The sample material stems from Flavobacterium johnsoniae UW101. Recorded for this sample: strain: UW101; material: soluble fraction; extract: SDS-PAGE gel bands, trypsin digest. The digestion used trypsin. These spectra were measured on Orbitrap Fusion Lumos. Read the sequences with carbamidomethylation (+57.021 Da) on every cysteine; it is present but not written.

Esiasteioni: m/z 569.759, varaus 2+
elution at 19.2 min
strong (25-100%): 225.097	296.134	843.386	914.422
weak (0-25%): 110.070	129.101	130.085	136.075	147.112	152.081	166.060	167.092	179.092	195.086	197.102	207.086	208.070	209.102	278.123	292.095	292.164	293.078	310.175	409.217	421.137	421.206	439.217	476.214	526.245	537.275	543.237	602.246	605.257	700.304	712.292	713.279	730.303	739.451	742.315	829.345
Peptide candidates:
1. SHAIQM(+31.99)EYK	90%
Mods: dioxidation on M6; Elemental formula: C48H75N13O17S; Cleavages seen: 8 of 8; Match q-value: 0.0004; From protein: Elongation factor 4 (lepA, A5FLU8); Protein positions: 56-64; Species: Flavobacterium johnsoniae; Neutral mass: 1137.503 Da; Order not shown by the fragments: none
Annotated peaks: 225.097 is b2, 914.422 is y7, 296.134 is b3, 843.386 is y6, 310.175 is y2, 526.245 is y8²⁺, 197.102 is a2, 730.303 is y5, 136.075 is immonium Y, 602.246 is y4, 147.112 is y1, 129.101 is y1-H2O, 829.345 is b7, 713.279 is y5-NH3, 700.304 is b6, 110.070 is immonium H, 421.137 is internal-QM(+31.99)E, 712.292 is y5-H2O, 409.217 is b4, 130.085 is y1-NH3, 207.086 is b2-H2O, 278.123 is b3-H2O, 293.078 is internal-M(+31.99)E, 537.275 is b5, 421.206 is y3-H2O, 476.214 is internal-AIQM(+31.99), 439.217 is y3, 292.164 is y2-H2O, 209.102 is internal-HA, 292.095 is internal-QM(+31.99)